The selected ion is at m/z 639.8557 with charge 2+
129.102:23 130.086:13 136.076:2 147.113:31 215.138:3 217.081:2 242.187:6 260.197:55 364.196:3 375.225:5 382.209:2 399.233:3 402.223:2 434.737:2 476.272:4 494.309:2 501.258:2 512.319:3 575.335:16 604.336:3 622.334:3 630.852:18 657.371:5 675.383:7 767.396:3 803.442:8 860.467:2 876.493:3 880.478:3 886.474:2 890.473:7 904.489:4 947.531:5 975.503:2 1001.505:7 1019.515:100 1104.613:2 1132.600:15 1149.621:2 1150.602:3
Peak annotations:
147.113  y1 +K
260.197  y2 +L
375.225  y3 +D
476.272  y4 +T
604.336  y5 +Q
767.396  y6 +Y
880.478  y7 +L
575.335  y9++ +LR
399.233  b3 +ELR
512.319  b4 +L
675.383  b5 +Y
803.442  b6 +Q
402.223  b6++
904.489  b7 +T
1019.515  b8 +D
1132.600  b9 +L
129.102  y1-H2O
130.086  y1-NH3
242.187  y2-H2O
382.209  b3-NH3
494.309  b4-H2O
657.371  b5-H2O
886.474  b7-H2O
1001.505  b8-H2O
501.258  b8-H2O++
215.138  a2
876.493  a7
1104.613  a9
630.852  parent-H2O++
217.081  internal-TD
136.076  immonium Y
Peptide matches:
1. ELRLYQTDLK (confidence 0.99)
PTMs: none; Chemical formula: C57H95N15O18; Calculated monoisotopic mass: 1277.6980 Da; Error: -0.9 ppm; Neutral mass: 1277.697 Da

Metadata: Experimental condition: run type: standard. Fragmentation technique: HCD. Sample: chemically synthesised peptides.